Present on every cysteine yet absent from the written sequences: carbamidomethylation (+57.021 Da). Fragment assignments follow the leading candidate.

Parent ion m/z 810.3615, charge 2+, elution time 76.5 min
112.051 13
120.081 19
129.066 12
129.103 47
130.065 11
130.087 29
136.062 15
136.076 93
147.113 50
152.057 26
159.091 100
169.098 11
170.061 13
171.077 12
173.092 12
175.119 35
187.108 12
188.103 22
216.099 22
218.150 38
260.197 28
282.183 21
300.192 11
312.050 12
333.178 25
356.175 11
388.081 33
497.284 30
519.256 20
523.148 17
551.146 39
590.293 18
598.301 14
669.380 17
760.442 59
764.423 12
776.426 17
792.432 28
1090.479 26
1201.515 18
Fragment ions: 147.11 y1 | 218.15 y2 | 333.18 y3 | 519.26 y4 | 590.29 y5 | 1090.48 y9 | 216.10 b2 | 129.10 y1-H2O | 130.09 y1-NH3 | 1201.52 y10-NH3 | 188.10 a2 | 159.09 immonium W
Likeliest peptide: NTWQNEQEAWDAK (99%)
Chemical formula: C70H98N20O25; Error: +4.5 ppm; Cleavages seen: 7 of 12; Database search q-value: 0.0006; Organism: Caenorhabditis elegans; Measured neutral mass: 1618.708 Da; Order not shown by the fragments: N1-T2, W3-Q4, N5-E8

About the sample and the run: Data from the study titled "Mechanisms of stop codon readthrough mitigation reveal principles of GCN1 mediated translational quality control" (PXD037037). Organisms in this study: Caenorhabditis elegans and Homo sapiens. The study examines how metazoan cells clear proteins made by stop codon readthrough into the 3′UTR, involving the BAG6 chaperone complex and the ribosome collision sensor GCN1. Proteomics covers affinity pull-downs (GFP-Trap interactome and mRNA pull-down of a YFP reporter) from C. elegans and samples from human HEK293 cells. The proteins were cleaved with trypsin. Fragment spectra were generated by HCD and measured on Q Exactive HF.